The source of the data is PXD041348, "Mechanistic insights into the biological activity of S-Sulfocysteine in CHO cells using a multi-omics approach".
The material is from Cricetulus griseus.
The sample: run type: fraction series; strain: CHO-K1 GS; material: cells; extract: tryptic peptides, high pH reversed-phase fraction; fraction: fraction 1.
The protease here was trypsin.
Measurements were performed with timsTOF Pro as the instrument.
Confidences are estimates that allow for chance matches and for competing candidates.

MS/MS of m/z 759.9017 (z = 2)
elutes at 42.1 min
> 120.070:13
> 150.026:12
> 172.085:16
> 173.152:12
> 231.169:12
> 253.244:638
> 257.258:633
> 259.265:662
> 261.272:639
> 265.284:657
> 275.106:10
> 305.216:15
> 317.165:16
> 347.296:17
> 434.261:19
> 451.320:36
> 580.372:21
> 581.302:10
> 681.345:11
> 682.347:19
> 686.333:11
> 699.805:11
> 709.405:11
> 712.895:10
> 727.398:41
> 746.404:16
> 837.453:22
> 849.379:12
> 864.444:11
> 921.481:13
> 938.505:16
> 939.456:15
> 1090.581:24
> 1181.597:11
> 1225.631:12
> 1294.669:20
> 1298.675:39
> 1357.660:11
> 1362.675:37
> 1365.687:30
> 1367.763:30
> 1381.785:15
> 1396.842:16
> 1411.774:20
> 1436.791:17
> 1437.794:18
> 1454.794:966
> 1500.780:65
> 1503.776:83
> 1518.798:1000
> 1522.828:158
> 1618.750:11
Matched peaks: 451.320 (y1 +K[+304.2071]); 580.372 (y2 +E); 709.405 (y3 +E); 837.453 (y4 +Q); 938.505 (y5 +T); 434.261 (b1 +[+304.2071]-E); 581.302 (b2 +M[+15.9949]); 682.347 (b3 +T); 939.456 (b5 +QE); 921.481 (y5-NH3); 746.404 (b4-CH4SO); 305.216 (intact tag)
Ranked matches:
1. [+304.2071]-EM[+15.9949]TQEEK[+304.2071] - 90%
Modifications: a TMTpro tag on the N-terminus, oxidation on M2 and a TMTpro tag on K7
Chemical formula: C51[13C]14H109N11[15N]4O23S
Mass error: -0.3 ppm
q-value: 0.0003
From protein: Translation initiation factor eIF2B subunit delta (Eif2b4, A0A8C2MHI5)
Taxon: Cricetulus griseus
Observed mass: 1517.789 Da